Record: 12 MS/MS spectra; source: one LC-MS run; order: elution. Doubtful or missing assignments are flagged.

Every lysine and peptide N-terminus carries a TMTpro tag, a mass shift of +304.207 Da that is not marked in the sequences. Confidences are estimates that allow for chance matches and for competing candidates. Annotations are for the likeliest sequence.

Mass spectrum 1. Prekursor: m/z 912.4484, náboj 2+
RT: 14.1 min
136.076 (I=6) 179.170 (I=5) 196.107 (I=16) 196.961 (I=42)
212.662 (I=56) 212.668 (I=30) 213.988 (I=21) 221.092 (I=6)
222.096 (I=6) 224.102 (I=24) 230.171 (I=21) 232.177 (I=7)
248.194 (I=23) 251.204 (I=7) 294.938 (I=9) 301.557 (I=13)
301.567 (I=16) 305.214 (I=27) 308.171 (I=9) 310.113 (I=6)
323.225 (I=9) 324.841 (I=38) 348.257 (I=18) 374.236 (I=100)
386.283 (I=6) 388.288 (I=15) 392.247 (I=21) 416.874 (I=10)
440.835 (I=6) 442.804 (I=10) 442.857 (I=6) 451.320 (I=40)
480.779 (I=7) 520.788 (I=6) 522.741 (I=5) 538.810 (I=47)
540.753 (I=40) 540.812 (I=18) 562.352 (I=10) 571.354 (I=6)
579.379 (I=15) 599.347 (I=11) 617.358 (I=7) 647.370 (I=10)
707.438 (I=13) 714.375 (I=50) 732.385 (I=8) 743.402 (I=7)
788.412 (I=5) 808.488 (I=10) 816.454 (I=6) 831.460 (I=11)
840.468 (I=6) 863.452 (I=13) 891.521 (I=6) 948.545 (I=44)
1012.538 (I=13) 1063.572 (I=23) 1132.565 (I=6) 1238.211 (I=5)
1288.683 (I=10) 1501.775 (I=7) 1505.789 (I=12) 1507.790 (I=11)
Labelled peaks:
mz,ion
451.320,y1
579.379,y2
707.438,y3
392.247,b1
617.358,b3
732.385,b4
562.352,y2-NH3
599.347,b3-H2O
714.375,b4-H2O
863.452,parent-H3PO4++
305.214,tag ion
Top candidate: SPQN[Deamidated]GM[Oxidation]T[Phospho]QQK
Probability correct: 0.60
Not ruled out: something else (0.40)

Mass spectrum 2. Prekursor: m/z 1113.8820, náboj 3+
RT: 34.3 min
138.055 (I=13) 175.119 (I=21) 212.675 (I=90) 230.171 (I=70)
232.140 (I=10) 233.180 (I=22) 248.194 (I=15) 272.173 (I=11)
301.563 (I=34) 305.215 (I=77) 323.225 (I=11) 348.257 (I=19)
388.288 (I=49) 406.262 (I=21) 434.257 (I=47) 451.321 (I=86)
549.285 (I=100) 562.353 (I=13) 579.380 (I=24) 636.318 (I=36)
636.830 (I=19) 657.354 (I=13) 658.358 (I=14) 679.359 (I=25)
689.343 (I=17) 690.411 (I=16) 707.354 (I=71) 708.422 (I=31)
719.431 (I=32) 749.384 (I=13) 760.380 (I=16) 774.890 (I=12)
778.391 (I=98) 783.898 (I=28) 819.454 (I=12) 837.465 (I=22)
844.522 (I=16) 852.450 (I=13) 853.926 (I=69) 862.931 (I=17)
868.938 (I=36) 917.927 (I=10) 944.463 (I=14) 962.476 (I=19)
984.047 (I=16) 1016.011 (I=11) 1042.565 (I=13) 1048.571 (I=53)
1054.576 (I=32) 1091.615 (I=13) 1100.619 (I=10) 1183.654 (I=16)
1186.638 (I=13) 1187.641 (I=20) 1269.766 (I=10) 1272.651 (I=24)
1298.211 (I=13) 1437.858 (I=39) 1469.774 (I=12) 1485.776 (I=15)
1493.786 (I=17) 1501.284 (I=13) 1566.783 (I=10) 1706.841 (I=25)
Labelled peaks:
mz,ion
451.321,y1
579.380,y2
708.422,y3
837.465,y4
1269.766,y5
1437.858,y7
719.431,y7++
434.257,b1
549.285,b2
562.353,y2-NH3
690.411,y3-H2O
819.454,y4-H2O
1100.619,y15-H3PO4++
689.343,b4-H3PO4
760.380,b5-H3PO4
944.463,b7-H3PO4
406.262,a1
305.215,tag ion
Top candidate: EN[Deamidated]S[Phospho]AAPSPGRPQS[Phospho]ASPAKEEQK
Probability correct: 0.90
Calculated monoisotopic mass: 3338.6367 Da
Mass error: -3.7 ppm
Intensity explained: 33%
Backbone bonds with an ion: 8 of 21

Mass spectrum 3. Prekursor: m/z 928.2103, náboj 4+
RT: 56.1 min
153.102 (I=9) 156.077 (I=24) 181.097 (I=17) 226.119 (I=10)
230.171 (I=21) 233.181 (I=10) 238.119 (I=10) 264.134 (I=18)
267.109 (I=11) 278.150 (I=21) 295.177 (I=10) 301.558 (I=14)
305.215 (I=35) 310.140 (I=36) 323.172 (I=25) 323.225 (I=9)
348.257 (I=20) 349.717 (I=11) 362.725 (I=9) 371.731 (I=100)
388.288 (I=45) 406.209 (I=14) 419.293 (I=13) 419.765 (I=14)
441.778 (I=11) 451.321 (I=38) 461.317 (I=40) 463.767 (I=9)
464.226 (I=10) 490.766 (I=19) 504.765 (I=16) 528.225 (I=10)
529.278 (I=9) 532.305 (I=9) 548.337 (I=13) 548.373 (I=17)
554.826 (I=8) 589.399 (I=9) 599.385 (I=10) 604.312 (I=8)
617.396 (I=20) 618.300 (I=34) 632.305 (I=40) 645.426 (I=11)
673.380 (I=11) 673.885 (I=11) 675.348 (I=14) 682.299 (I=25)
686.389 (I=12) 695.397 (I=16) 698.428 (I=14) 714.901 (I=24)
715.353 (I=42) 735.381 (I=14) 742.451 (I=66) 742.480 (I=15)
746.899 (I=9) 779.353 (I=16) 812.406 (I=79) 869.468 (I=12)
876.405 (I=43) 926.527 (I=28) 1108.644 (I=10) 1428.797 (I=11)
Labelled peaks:
mz,ion
156.077,y1
528.225,y4
682.299,y6
779.353,y7
876.405,y8
746.899,y11++
461.317,b1
504.765,b6++
267.109,y2-NH3
464.226,y4-CH4SO
618.300,y6-CH4SO
715.353,y7-CH4SO
812.406,y8-CH4SO
1428.797,y11-CH4SO
714.901,y11-CH4SO++
742.451,b4-H3PO4
371.731,b4-H3PO4++
1108.644,b8-H3PO4
554.826,b8-H3PO4++
310.140,int(PPD)
323.172,int(PPQ)
599.385,int(PSK-H2O)
617.396,int(PSK)
632.305,int(PPQPPD)
926.527,int(PPDPSK)
305.215,tag ion
Top candidate: RPTT[Phospho]PAPTPTT[Phospho]PPQPPDPSKPPPGPM[Oxidation]QH isolated at M+1
Probability correct: 0.65
Not ruled out: RPTT[Phospho]PAPTPT[Phospho]TPPQPPDPSKPPPGPM[Oxidation]QH isolated at M+1 (0.15); something else (0.20)

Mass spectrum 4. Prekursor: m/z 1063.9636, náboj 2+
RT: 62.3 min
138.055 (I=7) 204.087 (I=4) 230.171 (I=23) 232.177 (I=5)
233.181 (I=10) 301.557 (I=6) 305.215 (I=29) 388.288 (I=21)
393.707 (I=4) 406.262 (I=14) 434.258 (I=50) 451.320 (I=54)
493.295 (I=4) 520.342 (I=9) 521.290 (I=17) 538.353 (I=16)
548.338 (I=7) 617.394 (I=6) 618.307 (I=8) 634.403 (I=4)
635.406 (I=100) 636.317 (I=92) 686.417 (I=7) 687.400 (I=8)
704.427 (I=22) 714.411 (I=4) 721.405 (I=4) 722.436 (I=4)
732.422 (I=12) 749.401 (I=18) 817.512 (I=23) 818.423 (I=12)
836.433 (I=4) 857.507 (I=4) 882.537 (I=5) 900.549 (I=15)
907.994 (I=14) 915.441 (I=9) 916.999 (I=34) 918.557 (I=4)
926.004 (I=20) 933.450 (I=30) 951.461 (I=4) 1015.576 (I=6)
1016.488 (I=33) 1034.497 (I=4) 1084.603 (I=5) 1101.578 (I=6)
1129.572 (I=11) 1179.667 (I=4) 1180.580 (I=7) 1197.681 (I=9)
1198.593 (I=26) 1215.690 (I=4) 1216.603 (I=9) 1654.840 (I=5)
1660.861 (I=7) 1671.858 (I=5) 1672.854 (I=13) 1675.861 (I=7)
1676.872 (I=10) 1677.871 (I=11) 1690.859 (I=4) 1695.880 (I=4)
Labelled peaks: none
Top candidate: unidentified

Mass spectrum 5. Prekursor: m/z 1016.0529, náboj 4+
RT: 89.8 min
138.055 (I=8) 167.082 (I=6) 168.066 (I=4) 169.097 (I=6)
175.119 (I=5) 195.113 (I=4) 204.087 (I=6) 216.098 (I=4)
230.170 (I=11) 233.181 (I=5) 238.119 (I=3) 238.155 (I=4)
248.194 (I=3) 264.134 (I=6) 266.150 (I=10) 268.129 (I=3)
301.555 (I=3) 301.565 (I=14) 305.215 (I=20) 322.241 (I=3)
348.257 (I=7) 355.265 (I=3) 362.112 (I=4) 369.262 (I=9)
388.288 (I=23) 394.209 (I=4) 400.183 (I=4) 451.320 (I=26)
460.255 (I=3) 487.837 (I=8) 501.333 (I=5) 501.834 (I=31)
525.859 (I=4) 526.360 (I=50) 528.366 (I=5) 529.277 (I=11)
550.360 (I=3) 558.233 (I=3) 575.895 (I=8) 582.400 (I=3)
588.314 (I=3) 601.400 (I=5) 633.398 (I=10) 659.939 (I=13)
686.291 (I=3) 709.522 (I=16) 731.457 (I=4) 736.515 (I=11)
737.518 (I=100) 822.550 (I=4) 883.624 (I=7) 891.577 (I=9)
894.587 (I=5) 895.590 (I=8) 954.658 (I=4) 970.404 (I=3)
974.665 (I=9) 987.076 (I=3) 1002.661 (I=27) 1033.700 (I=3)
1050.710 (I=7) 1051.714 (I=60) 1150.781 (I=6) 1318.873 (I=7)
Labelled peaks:
mz,ion
451.320,y1
883.624,y2
954.658,y3
1051.714,y4
526.360,y4++
1150.781,y5
575.895,y5++
1318.873,y7
659.939,y7++
737.518,b1
369.262,b1++
1002.661,b4
501.834,b4++
550.360,b5++
1033.700,y4-H2O
987.076,y13-H3PO4++
633.398,b7-H3PO4++
731.457,b9-H3PO4++
709.522,a1
974.665,a4
169.097,int(PA)
195.113,int(PP)
216.098,int(QS)
266.150,int(PPA)
362.112,int(PPS[Phospho])
400.183,int(SQSP)
460.255,int(PPAPP)
558.233,int(PPS[Phospho]PV)
601.400,int(PAK)
686.291,int(PPS[Phospho]PVQ)
305.215,tag ion
Top candidate: KPPAPPS[Phospho]PVQSQSPSTNWS[Phospho]PAVPAKK isolated at M+1
Probability correct: 0.50
Not ruled out: KPPAPPS[Phospho]PVQSQSPS[Phospho]TNWSPAVPAKK isolated at M+1 (0.15); KPPAPPS[Phospho]PVQSQSPST[Phospho]NWSPAVPAKK isolated at M+1 (0.10); KPPAPPS[Phospho]PVQSQS[Phospho]PSTNWSPAVPAKK isolated at M+1 (0.10); something else (0.15)

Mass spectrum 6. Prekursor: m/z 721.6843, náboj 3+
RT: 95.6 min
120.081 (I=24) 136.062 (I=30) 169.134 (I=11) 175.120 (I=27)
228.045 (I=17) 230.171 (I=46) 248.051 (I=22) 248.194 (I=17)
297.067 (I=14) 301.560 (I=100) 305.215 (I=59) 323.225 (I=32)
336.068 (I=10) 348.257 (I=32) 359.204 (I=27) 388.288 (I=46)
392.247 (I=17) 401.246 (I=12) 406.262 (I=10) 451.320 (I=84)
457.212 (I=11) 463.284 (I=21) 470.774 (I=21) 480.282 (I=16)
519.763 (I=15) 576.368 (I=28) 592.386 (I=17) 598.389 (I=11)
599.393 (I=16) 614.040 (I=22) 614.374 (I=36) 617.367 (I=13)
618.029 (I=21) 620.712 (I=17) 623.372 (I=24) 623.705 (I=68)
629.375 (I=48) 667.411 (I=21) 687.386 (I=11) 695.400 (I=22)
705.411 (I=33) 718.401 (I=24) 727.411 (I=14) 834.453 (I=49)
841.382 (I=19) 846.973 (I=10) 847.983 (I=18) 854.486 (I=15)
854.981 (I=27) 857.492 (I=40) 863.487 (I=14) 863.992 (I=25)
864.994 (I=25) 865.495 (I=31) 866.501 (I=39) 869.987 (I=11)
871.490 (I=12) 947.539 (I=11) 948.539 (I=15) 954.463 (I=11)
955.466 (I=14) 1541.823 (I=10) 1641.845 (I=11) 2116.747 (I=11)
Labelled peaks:
mz,ion
175.120,y1
359.204,y3
406.262,b1
463.284,b2
576.368,b3
705.411,b4
834.453,b5
947.539,b6
841.382,y14-H2O++
305.215,tag ion
948.539,b6 isotope
Top candidate: TGLEELVLSEM[Oxidation]NS[Phospho]PSR isolated at M+1
Probability correct: 0.50
Not ruled out: TGLEELVLS[Phospho]EM[Oxidation]NSPSR isolated at M+1 (0.20); something else (0.30)

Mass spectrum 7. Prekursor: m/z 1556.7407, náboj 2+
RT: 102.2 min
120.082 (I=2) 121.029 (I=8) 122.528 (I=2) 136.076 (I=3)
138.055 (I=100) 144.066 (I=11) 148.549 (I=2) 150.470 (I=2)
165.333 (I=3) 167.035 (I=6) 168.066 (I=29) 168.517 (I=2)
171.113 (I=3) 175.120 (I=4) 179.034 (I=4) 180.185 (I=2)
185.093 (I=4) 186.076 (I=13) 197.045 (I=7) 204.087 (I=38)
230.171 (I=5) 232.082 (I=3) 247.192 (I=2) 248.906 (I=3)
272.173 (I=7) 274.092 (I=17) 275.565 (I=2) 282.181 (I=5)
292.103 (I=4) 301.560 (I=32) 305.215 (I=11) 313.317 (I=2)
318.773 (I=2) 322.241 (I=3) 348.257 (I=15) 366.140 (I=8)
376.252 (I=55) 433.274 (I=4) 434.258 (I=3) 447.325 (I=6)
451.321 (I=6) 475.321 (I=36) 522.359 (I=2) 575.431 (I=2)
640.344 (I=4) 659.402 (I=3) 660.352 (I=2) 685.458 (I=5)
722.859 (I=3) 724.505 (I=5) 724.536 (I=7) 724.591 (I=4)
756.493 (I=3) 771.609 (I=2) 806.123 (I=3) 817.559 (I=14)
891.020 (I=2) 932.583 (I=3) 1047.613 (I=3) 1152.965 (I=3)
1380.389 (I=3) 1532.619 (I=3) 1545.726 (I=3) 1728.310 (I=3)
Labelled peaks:
mz,ion
175.120,y1
272.173,y2
817.559,y4
932.583,y5
1047.613,y6
376.252,b1
475.321,b2
685.458,b4
756.493,b5
348.257,a1
447.325,a2
282.181,int(PIA)
305.215,tag ion
Top candidate: AVPIAVADEGES[Phospho]ES[Phospho]EDDDLKPR isolated at M+2
Probability correct: 0.85
Not ruled out: something else (0.15)
Calculated monoisotopic mass: 3109.4391 Da
Intensity explained: 30%
Backbone bonds with an ion: 9 of 21

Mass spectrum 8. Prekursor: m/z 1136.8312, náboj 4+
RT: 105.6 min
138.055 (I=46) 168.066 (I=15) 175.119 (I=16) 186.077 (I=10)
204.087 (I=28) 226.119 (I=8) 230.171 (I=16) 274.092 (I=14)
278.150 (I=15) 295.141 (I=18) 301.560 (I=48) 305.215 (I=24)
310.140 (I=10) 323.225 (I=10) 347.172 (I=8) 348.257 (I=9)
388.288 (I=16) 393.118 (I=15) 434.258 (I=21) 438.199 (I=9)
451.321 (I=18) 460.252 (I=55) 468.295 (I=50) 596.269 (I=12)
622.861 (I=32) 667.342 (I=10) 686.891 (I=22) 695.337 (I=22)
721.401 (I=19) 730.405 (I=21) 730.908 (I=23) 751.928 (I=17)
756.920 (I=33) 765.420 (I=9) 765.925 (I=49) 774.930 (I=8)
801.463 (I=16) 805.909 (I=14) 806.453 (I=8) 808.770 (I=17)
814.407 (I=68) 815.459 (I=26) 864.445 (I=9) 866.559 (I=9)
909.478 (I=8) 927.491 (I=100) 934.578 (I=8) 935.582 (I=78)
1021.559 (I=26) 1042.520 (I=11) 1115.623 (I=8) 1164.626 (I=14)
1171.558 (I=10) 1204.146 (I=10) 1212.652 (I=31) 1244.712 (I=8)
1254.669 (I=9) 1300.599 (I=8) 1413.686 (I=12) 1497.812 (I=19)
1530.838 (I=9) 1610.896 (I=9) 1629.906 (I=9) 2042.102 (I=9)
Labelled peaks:
mz,ion
175.119,y1
460.252,y4
814.407,y7
927.491,y8
1042.520,y9
1171.558,y10
1300.599,y11
1413.686,y12
2042.102,y15
1021.559,y15++
1212.652,y19++
808.770,y19+++
434.258,b1
866.559,b2
864.445,b10++
909.478,y8-H2O
1204.146,y19-NH3++
935.582,b3-H3PO4
468.295,b3-H3PO4++
1244.712,b6-H3PO4
622.861,b6-H3PO4++
686.891,b7-H3PO4++
730.405,b8-H3PO4++
1530.838,b9-H3PO4
765.925,b9-H3PO4++
805.909,b9-H2O++
1629.906,b10-H3PO4
815.459,b10-H3PO4++
226.119,int(PQ)
310.140,int(PPD)
393.118,int(PNT[Phospho])
438.199,int(PPDQ)
596.269,int(PPDQSA)
305.215,tag ion
730.908,b8-H3PO4++ isotope
Top candidate: EKS[Phospho]PPDQSAVPNT[Phospho]PPSTPVKLEEDLPQEPTSR isolated at M+1
Probability correct: 0.90
Not ruled out: EKS[Phospho]PPDQSAVPNTPPST[Phospho]PVKLEEDLPQEPTSR isolated at M+1 (0.05)
Calculated monoisotopic mass: 4542.2754 Da
Intensity explained: 64%
Backbone bonds with an ion: 13 of 31

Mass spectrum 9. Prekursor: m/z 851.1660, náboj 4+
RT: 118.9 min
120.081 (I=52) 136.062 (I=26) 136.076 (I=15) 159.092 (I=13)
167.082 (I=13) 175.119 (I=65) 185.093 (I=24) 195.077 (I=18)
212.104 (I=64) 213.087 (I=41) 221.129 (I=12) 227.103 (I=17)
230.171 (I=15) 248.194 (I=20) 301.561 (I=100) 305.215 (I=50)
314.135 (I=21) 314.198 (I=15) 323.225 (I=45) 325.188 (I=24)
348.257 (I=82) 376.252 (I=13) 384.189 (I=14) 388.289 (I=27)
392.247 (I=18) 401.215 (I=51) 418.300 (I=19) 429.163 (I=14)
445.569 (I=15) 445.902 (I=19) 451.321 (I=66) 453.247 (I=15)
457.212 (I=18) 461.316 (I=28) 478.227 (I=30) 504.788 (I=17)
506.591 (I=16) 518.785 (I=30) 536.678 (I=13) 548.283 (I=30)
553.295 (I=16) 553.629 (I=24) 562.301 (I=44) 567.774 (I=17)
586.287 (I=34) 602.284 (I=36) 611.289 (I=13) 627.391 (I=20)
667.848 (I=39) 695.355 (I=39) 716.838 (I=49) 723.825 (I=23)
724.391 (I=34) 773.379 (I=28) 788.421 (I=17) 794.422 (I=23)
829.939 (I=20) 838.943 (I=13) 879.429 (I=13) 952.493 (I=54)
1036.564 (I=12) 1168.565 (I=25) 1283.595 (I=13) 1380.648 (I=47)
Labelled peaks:
mz,ion
175.119,y1
401.215,y3
548.283,y4
695.355,y5
794.422,y6
952.493,y8
1168.565,y10
1283.595,y11
1380.648,y12
461.316,b1
567.774,b7++
611.289,b8++
716.838,b10++
478.227,b10+++
773.379,b11++
384.189,y3-NH3
627.391,b3-H3PO4
314.198,b3-H3PO4++
1036.564,b7-H3PO4
518.785,b7-H3PO4++
562.301,b8-H3PO4++
602.284,b8-H2O++
667.848,b10-H3PO4++
724.391,b11-H3PO4++
788.421,b12-H3PO4++
838.943,b13-H3PO4++
167.082,int(SP-H2O)
185.093,int(SP)
212.104,int(PN)
213.087,int(PD)
227.103,int(PE)
314.135,int(PDT)
325.188,int(PNL)
429.163,int(PDTD)
453.247,int(PNLQ)
120.081,immonium F
305.215,tag ion
Top candidate: RPS[Phospho]GSQHSPNLQTFVPDTDGTVFFPER isolated at M+1
Probability correct: 0.70
Not ruled out: RPSGS[Phospho]QHSPNLQTFVPDTDGTVFFPER isolated at M+1 (0.25)

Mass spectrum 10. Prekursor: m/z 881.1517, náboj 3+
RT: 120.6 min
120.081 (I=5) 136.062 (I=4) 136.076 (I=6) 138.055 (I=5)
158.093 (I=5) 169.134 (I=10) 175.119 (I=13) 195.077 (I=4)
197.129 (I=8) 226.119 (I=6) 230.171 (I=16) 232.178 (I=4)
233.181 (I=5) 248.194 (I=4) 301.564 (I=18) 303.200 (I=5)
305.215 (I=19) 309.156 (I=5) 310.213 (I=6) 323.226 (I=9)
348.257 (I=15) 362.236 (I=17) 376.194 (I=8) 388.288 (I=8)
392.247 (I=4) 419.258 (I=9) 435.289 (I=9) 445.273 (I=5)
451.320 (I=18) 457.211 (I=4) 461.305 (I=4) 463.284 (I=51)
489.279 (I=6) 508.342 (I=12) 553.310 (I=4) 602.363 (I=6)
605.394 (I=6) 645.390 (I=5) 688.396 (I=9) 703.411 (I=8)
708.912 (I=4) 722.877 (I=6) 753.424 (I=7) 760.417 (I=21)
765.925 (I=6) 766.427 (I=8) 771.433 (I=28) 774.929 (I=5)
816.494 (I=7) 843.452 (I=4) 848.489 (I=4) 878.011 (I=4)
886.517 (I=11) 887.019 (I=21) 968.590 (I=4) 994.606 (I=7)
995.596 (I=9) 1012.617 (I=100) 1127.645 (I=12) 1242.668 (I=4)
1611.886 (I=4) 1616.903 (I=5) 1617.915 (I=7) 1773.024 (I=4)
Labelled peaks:
mz,ion
175.119,y1
376.194,y3
489.279,y4
602.363,y5
703.411,y6
816.494,y7
1012.617,y9
1127.645,y10
1242.668,y11
886.517,y13++
362.236,b1
463.284,b2
688.396,b4
158.093,y1-NH3
994.606,y9-H2O
995.596,y9-NH3
878.011,y13-NH3++
445.273,b2-H2O
771.433,b5-H3PO4
765.925,b9-H3PO4++
435.289,a2
169.134,int(PV-CO)
197.129,int(PV)
226.119,int(PQ)
310.213,int(PVL)
645.390,int(PKD)
760.417,int(PKDD)
305.215,tag ion
766.427,b9-H3PO4++ isotope
887.019,y13++ isotope
Top candidate: GTPQT[Phospho]PKDDPVLTLLSNR isolated at M+1
Probability correct: 0.99
Calculated monoisotopic mass: 2639.4181 Da
Intensity explained: 66%
Backbone bonds with an ion: 13 of 17

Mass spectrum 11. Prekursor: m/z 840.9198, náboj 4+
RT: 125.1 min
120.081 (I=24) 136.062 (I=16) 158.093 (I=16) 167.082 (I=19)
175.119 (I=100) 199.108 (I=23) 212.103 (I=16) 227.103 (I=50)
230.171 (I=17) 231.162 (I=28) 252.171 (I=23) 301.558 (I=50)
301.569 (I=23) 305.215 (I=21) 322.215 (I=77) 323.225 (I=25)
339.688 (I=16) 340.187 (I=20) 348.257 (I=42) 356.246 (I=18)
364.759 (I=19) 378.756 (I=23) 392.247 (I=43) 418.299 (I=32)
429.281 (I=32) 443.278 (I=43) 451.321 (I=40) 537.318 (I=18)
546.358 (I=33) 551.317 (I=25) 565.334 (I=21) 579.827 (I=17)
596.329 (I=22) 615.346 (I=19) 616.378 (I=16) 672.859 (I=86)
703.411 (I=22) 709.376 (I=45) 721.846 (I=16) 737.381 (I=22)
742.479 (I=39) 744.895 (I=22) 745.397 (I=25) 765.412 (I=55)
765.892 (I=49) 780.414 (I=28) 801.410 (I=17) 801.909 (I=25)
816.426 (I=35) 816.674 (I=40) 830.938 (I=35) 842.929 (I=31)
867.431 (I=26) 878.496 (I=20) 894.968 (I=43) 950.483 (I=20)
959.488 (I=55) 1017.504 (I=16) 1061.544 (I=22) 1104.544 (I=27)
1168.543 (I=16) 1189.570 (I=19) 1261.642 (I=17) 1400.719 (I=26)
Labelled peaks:
mz,ion
175.119,y1
339.688,y5++
596.329,y10++
709.376,y12++
744.895,y13++
780.414,y14++
830.938,y15++
894.968,y17++
959.488,y18++
231.162,b1++
721.846,b10++
158.093,y1-NH3
1061.544,y9-NH3
1400.719,y12-NH3
950.483,y18-H2O++
322.215,b3-H2O++
378.756,b4-H2O++
443.278,b5-H2O++
551.317,b7-H3PO4++
579.827,b8-H3PO4++
615.346,b9-H3PO4++
672.859,b10-H3PO4++
737.381,b11-H3PO4++
765.892,b12-H3PO4++
801.410,b13-H3PO4++
199.108,int(PE-CO)
227.103,int(PE)
340.187,int(PEL)
120.081,immonium F
305.215,tag ion
745.397,y13++ isotope
801.909,b13-H3PO4++ isotope
Top candidate: RLSLES[Phospho]EGAN[Deamidated]EGATAAPELSALEEAFRR isolated at M+1
Probability correct: 0.85
Not ruled out: RLS[Phospho]LESEGANEGATAAPELSALEEAFRR isolated at M+2 (0.05)
Calculated monoisotopic mass: 3358.6367 Da
Intensity explained: 55%
Backbone bonds with an ion: 10 of 27

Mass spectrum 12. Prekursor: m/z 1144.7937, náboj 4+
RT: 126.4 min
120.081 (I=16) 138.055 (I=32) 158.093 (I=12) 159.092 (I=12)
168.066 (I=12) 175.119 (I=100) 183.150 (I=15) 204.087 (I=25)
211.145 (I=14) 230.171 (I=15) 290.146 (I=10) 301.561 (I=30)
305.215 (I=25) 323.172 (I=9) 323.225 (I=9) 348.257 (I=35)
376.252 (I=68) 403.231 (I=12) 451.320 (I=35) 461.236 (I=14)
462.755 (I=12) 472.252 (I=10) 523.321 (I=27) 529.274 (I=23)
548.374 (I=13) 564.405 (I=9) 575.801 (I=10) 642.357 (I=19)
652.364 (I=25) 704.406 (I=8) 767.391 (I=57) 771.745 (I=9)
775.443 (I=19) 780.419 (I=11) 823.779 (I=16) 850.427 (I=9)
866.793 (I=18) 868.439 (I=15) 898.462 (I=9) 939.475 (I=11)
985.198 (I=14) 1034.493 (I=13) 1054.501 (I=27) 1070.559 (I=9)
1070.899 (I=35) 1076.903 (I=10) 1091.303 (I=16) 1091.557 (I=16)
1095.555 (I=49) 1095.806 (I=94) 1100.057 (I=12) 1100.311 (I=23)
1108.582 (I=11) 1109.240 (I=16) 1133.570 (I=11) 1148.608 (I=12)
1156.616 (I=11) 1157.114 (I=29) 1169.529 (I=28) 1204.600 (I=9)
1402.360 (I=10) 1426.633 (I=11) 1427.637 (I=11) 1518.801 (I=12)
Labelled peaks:
mz,ion
175.119,y1
290.146,y2
403.231,y3
376.252,b1
523.321,b2
652.364,b3
767.391,b4
868.439,b5
939.475,b6
1054.501,b7
1169.529,b8
1426.633,b11
158.093,y1-NH3
472.252,y4-H3PO4
529.274,y5-H3PO4
642.357,y6-H3PO4
850.427,b5-H2O
348.257,a1
120.081,immonium F
305.215,tag ion
1427.637,b11 isotope
Top candidate: AFEDTADDAGELIEERPPFPAATAPLAQPERGS[Phospho]LGS[Phospho]LDR isolated at M+2
Probability correct: 0.90
Calculated monoisotopic mass: 4573.1376 Da
Intensity explained: 42%
Backbone bonds with an ion: 12 of 38

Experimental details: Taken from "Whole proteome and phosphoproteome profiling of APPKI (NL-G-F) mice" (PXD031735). Organism(s): Mus musculus. Brain proteome and phosphoproteome of APP knock-in (NL-G-F) mice were profiled with TMT labelling and compared with wild type controls to understand molecular changes in amyloid pathology. Conditions of this sample: material: brain. Protease: trypsin. How were the spectra acquired? On Q Exactive HF, using HCD.